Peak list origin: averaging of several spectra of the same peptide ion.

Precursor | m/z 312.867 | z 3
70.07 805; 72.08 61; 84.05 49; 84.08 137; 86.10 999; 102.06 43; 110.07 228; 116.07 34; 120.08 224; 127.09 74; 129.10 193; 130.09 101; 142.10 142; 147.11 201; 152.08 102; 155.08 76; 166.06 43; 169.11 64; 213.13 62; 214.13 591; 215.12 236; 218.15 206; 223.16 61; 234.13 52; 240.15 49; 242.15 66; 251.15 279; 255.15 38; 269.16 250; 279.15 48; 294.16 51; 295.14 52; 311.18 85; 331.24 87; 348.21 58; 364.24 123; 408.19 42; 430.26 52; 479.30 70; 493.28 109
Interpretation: LHLELLAK (0.99)
Modified residues: none
Molecular formula: C44H77N11O11
Share of listed intensity explained: 45%
Bonds covered: 6 of 7
Source protein: Sensor protein BasS (basS, P30844)
Organism: Escherichia coli
Stretches of unproven order: L1-H2
Assigned peaks: {"86.10": "Imm-L/I", "251.15": "b2", "110.07": "Imm-H", "218.15": "y2", "147.11": "y1", "129.10": "y1-H2O", "84.08": "Imm-K-NH3", "364.24": "b3", "493.28": "b4", "130.09": "y1-NH3", "331.24": "y3", "223.16": "a2", "84.05": "Imm-E-H2O", "102.06": "Imm-E"}

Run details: Sampled organism(s): Escherichia coli. Acquired with HCD fragmentation.